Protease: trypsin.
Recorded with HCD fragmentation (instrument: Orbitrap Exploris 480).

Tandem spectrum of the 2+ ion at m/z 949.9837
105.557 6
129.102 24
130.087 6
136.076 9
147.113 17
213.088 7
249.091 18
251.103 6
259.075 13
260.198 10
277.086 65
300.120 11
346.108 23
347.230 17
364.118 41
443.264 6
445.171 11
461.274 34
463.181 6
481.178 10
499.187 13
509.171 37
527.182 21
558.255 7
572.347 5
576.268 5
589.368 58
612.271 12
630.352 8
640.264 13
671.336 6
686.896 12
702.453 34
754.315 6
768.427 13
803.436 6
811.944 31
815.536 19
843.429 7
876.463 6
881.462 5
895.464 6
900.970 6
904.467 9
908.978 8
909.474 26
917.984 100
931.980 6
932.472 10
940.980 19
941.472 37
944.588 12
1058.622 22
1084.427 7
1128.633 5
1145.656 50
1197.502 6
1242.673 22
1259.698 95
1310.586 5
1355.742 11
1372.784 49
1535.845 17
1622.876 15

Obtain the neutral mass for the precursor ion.
The value is 1897.953 Da, the product of (m/z − 1.00728) and 2.

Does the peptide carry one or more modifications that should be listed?
Yes, the peptide has oxidation on M1.

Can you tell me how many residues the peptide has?
Peptide length = 16 residues.

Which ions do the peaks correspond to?
y1 147.11; y2 260.20; y3 347.23; y4 461.27; y5 589.37; y6 702.45; y7 815.54; y8 944.59; y9 1058.62; y10 1145.66; y11 1259.70; y11^2 630.35; y12 1372.78; y12^2 686.90; y13 1535.85; y13^2 768.43; y14 1622.88; y14^2 811.94; y15^2 876.46; b2 277.09; b3 364.12; b4 527.18; b5 640.26; b6 754.32; b9 1084.43; b10 1197.50; b11 1310.59; y1-H2O 129.10; y1-NH3 130.09; y4-H2O 443.26; y5-NH3 572.35; y10-NH3 1128.63; y11-NH3 1242.67; y14-NH3^2 803.44; b2-CH4SO 213.09; b2-H2O 259.08; b3-CH4SO 300.12; b3-H2O 346.11; b4-CH4SO 463.18; b4-H2O 509.17; b5-CH4SO 576.27; a2 249.09; a4 499.19; a5 612.27; prec-CH4SO^2 917.98; prec-H2O^2 940.98; prec-NH3^2 941.47; internal-SY 251.10; internal-NSNE 445.17; Y immonium 136.08

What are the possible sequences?
M(ox)ESYLNSNEIIKNSLK
Estimated confidence: near certain, 99%

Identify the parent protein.
2-isopropylmalate synthase (leuA, Q6LYC8, Methanococcus maripaludis), residues 1 to 16.

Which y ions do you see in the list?
y1, y2, y3, y4, y5, y6, y7, y8, y9, y10, y11, y12, y13, y14 and y15.

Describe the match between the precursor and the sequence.
The calculated m/z equals 949.9800; accordingly, the error equals +3.9 ppm.